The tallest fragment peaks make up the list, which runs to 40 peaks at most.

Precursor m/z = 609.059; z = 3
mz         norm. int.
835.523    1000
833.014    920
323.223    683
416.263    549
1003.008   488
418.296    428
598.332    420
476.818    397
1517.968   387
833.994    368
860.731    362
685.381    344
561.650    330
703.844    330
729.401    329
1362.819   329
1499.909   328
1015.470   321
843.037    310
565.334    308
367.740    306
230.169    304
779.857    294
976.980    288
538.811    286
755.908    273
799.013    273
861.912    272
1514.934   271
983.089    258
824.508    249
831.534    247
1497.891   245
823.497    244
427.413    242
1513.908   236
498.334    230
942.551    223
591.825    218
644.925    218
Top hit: [TMTpro]-LLAHVRPPVSK[TMTpro], 90%
Modified residues: a TMTpro tag on the N-terminus and a TMTpro tag on K11
Cleavages seen: 3 of 10
Protein's organism: Homo sapiens
Observed mass: 1824.155 Da
Fragment matches: 367.740: y4²⁺ | 831.534: y5 | 416.263: y5²⁺ | 418.296: b1

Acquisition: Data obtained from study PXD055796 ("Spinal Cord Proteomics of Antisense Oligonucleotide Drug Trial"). The sample material stems from Homo sapiens. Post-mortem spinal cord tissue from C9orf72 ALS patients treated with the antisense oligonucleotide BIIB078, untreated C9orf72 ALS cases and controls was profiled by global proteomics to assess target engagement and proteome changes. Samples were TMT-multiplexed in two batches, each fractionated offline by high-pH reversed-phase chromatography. Conditions of this sample: run type: fraction series; material: spinal cord tissue; extract: high-pH reversed-phase peptide fraction; fraction: 49. The enzyme used for digestion was trypsin. Mass spectrometer: Orbitrap Astral. Fragmentation method: HCD.